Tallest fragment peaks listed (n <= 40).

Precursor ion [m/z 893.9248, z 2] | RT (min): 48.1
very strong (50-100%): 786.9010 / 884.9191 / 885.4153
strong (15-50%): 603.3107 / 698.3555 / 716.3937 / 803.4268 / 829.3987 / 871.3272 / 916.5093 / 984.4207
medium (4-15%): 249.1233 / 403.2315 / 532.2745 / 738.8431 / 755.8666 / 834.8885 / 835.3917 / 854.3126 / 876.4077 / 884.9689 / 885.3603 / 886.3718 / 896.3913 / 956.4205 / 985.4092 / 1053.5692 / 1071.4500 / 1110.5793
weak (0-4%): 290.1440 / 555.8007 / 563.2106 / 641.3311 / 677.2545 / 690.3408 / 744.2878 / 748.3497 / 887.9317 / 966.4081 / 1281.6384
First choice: EFDNGNGHLSLAEIDR [near certain]
Mods: none | Molecular formula: C75H115N23O28 | Calculated mass: 1785.8282 Da | Precursor error: +3.8 ppm | Cleavage: one end was not made by the enzyme | Residues whose order the peaks leave open: D15-R16
Assigned peaks: 290.1440: y(2), 403.2315: y(3), 532.2745: y(4), 603.3107: y(5), 716.3937: y(6), 803.4268: y(7), 916.5093: y(8), 1053.5692: y(9), 1110.5793: y(10), 555.8007: y(10)^2+, 1281.6384: y(12), 641.3311: y(12)^2+, 698.3555: y(13)^2+, 755.8666: y(14)^2+, 829.3987: y(15)^2+, 563.2106: b(5), 677.2545: b(6), 871.3272: b(8), 984.4207: b(9), 1071.4500: b(10), 854.3126: b(8)-17, 966.4081: b(9)-18, 249.1233: a(2), 956.4205: a(9), 884.9191: p-18^2+, 885.4153: p-17^2+

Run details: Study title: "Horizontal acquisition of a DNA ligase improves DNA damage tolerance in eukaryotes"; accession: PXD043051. Sample: Adineta vaga. Sample details: material: whole animal soluble protein extract. The proteins had been digested by trypsin. Spectra from timsTOF Pro.